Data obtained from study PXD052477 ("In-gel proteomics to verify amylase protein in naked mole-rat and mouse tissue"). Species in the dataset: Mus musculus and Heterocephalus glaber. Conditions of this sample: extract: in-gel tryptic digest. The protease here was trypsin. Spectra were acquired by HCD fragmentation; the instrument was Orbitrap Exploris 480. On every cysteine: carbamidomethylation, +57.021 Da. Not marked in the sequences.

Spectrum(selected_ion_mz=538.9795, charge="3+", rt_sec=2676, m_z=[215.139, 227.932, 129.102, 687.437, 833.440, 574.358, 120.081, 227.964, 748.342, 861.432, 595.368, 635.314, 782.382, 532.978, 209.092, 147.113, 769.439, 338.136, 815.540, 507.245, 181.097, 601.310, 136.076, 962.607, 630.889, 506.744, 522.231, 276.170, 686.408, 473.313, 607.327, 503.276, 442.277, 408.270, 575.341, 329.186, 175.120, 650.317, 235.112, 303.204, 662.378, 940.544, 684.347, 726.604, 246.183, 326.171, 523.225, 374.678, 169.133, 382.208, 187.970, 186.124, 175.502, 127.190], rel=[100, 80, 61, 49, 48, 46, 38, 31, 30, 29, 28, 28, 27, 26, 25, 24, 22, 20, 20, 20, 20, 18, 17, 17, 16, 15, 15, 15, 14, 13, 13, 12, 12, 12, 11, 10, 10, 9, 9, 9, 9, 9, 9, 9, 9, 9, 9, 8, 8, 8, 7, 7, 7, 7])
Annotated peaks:
- y1, 147.113
- y2, 246.183
- y3, 303.204
- y5, 473.313
- y6, 574.358
- y7, 687.437
- y8, 815.540
- y8++, 408.270
- y9, 962.607
- y12++, 595.368
- y13++, 630.889
- y1-H2O, 129.102
- y14-H2O++, 686.408
- b2-NH3, 209.092
- b3-NH3, 338.136
- b6-H2O, 522.231
- b6-NH3, 523.225
- b7-H2O, 635.314
- b8-H2O, 782.382
- p-H2O+++, 532.978
- int. TGLG, 329.186
- immonium F, 120.081
Assignment: QPEAGGIFKITGLGVK [almost certain]
Error: +1.6 ppm
Intensity explained: 46%
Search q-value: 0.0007
Source protein: Regucalcin (Rgn, A0AAX6QAM2)
Residues: 277-292
Protein's organism: Heterocephalus glaber